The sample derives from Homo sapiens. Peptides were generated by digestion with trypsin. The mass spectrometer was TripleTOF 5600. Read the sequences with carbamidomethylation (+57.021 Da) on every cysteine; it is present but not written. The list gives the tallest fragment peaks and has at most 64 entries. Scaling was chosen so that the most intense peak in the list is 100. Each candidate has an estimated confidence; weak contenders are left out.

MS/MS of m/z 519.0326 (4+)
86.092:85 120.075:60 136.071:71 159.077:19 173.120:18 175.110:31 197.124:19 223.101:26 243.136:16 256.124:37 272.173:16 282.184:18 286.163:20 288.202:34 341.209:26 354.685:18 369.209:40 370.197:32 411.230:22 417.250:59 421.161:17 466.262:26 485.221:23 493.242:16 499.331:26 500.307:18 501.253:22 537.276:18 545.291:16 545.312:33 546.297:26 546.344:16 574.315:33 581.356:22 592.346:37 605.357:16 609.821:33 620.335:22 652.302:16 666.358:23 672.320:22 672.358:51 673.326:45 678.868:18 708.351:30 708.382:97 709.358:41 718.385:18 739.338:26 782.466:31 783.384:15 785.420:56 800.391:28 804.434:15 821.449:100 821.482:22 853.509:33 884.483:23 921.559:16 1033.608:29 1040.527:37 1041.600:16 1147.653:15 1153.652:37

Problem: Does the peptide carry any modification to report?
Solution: No modifications to list.

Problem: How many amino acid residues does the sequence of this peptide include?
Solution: 19 amino acid residues.

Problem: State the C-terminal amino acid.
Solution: R, arginine.

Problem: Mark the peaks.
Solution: 288.202 -> y2 +LR; 417.250 -> y3 +E; 545.312 -> y4 +Q; 708.351 -> y5 +Y; 354.685 -> y5^2; 821.449 -> y6 +I; 411.230 -> y6^2; 1033.608 -> y8 +IV; 678.868 -> y11^2 +PPE; 804.434 -> y14^2 +PGP; 159.077 -> b2 +TG; 256.124 -> b3 +P; 369.209 -> b4 +L; 466.262 -> b5 +P; 620.335 -> b7 +PG; 1040.527 -> b11; 718.385 -> y12-H2O^2; 592.346 -> a7

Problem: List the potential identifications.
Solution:
1. TGPLPPGPPPEIVIYQELR: 99%